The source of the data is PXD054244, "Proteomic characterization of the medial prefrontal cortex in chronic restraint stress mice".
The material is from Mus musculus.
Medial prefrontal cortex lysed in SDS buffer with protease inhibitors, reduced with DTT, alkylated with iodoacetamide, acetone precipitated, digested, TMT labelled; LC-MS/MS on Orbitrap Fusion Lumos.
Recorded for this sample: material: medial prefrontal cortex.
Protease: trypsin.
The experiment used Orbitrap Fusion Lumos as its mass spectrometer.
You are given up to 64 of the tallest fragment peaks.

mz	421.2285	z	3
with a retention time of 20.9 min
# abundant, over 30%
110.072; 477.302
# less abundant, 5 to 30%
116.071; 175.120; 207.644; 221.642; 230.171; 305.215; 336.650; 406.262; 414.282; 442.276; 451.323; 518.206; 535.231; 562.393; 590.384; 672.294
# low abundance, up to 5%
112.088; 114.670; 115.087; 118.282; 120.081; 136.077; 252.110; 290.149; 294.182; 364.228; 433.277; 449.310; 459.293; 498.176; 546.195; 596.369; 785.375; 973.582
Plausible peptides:
1. [+304.2071]-TALHNMDR: firm, 99%
Mass error: +5.3 ppm; Bond coverage: 6 of 7; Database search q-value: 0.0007; Order not fixed by the main ion series: N5-M6
What each peak is: 110.072 imm(H); 477.302 b2; 175.120 y1; 535.231 y4; 406.262 b1; 590.384 b3; 672.294 y5; 336.650 y5^2; 305.215 tag ion; 518.206 y4-NH3; 562.393 a3; 785.375 y6; 449.310 a2; 459.293 b2-H2O; 112.088 imm(R-NH3); 252.110 internal HN; 364.228 b4^2; 290.149 y2; 498.176 internal HNMD